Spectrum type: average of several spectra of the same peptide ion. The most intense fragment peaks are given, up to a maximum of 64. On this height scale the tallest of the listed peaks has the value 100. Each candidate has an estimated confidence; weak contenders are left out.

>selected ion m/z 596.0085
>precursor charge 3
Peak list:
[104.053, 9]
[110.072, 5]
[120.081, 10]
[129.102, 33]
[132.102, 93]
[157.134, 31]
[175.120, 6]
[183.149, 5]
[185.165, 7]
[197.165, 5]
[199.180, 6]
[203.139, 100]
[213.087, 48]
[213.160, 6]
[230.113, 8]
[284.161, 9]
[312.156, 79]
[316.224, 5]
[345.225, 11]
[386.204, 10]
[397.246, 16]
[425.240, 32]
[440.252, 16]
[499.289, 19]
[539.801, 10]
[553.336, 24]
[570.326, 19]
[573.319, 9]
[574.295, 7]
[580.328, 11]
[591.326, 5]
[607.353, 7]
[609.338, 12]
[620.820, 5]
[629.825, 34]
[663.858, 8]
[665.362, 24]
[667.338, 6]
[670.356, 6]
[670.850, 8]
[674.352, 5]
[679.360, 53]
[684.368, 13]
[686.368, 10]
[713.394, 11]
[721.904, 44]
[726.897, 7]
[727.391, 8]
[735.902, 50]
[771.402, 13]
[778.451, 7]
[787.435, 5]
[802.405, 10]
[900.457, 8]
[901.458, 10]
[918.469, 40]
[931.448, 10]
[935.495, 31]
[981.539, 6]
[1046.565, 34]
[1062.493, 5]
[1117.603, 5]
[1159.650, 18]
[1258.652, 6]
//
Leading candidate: KGAELANSFKPDVIIAL
Probability correct: 0.99
Modified residues: none; Formula: C82H136N20O24; Explained intensity: 63%; Cleavages seen: 12 of 16; Protein match: Bifunctional aldehyde-alcohol dehydrogenase AdhE (adhE, P0A9Q7); Residues: 527-543; Species: Escherichia coli; Residues whose order the peaks leave open: K1-E4, P11-D12
Fragment annotation: y2 (203.139), y1 (132.102), PDV internal (312.156), b13^2 (679.360), b14^2 (735.902), PD internal (213.087), b9 (918.469), b12^2 (629.825), b10 (1046.565), PDVI internal (425.240), b6 (570.326), b5 (499.289), KPDV internal (440.252), b8 (771.402), b7 (684.368), b4 (386.204), b3-H2O^2 (120.081), b14-NH3^2 (727.391), b9-H2O (900.457), b13-NH3^2 (670.850), VI-CO internal (185.165), b14-H2O^2 (726.897), b12 (1258.652), b13-H2O^2 (670.356), b7-NH3 (667.338), VI internal (213.160), b12-H2O^2 (620.820), y3 (316.224)

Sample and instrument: The analysed material came from Escherichia coli. Peptides were fragmented with HCD.